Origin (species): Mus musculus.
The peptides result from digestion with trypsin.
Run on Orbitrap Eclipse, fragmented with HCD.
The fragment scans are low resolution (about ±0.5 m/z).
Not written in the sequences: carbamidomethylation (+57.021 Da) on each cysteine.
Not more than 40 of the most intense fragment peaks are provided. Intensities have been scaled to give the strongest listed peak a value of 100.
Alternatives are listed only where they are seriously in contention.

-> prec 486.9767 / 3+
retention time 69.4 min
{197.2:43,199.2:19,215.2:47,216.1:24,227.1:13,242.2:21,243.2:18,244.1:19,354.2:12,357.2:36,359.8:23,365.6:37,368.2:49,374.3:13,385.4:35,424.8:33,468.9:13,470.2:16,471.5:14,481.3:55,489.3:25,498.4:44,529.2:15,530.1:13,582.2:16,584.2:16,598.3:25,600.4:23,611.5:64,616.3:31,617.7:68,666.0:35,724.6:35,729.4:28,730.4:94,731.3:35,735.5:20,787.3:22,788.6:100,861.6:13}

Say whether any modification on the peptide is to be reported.
None.

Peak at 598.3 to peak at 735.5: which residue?
The gap comes to 137.2. The residue that fits is histidine (H), residue mass 137.1.

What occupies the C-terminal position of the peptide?
The residue is arginine (R).

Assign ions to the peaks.
y3 +PLR at 385.4, y4 +L at 498.4, y5 +I at 611.5, y6 +L at 724.6, y7 +H at 861.6, y11(2+) at 666.0, b5 at 598.3, b6 +H at 735.5, b6(2+) at 368.2, b7(2+) +L at 424.8, b9-H2O(2+) at 529.2, a2 at 215.2

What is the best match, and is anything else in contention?
1) KNEILHLILPLR - 0.99